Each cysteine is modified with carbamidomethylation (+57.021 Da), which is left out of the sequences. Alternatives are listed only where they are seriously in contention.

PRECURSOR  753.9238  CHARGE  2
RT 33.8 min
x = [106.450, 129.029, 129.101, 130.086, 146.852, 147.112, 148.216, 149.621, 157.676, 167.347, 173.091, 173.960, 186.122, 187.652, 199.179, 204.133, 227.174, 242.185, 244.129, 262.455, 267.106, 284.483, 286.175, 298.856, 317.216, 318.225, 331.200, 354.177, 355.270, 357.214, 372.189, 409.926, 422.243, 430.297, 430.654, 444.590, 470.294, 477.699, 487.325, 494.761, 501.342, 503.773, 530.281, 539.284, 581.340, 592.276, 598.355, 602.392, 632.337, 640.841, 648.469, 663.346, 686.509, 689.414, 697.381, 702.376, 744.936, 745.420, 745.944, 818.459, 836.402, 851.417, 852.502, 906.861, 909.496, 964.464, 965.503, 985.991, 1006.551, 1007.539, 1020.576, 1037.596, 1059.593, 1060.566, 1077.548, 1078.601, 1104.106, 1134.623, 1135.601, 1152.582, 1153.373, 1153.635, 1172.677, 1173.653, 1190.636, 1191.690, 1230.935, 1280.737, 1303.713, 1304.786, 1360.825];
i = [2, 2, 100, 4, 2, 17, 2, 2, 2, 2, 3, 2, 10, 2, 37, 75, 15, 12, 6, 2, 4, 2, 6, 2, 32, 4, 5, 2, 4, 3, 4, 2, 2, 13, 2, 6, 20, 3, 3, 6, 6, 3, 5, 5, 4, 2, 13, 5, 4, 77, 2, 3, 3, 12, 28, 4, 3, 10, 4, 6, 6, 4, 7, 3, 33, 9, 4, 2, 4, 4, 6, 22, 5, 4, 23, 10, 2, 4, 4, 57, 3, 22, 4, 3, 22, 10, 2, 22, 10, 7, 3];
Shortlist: {"LLKDQGYSTALIGK": 0.99}
PTMs: none | Molecular formula: C68H115N17O21 | Calculated monoisotopic mass: 1505.8453 Da | Mass error: -8.2 ppm | Share of listed intensity explained: 71% | Bonds covered: 12 of 13 | Order not fixed by the main ion series: G6-Y7
Labelled peaks:
- 147.112: y1+ +K
- 204.133: y2+ +G
- 317.216: y3+ +I
- 430.297: y4+ +L
- 501.342: y5+ +A
- 602.392: y6+ +T
- 689.414: y7+ +S
- 909.496: y9+ +GY
- 1152.582: y11+ +DQ
- 640.841: y12++ +K
- 697.381: y13++ +L
- 227.174: b2+ +LL
- 355.270: b3+ +K
- 470.294: b4+ +D
- 598.355: b5+ +Q
- 1077.548: b10+
- 539.284: b10++
- 1190.636: b11+ +L
- 1303.713: b12+ +I
- 129.101: y1-H2O+
- 130.086: y1-NH3+
- 186.122: y2-H2O+
- 632.337: y12-NH3++
- 494.761: b9-H2O++
- 530.281: b10-H2O++
- 199.179: a2+
- 745.420: prec-NH3++
- 173.091: int. TA
- 242.185: int. LK
- 244.129: int. KD
- 286.175: int. TAL

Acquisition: Source organism: Homo sapiens. The protease here was trypsin. The peptide ions were fragmented by HCD.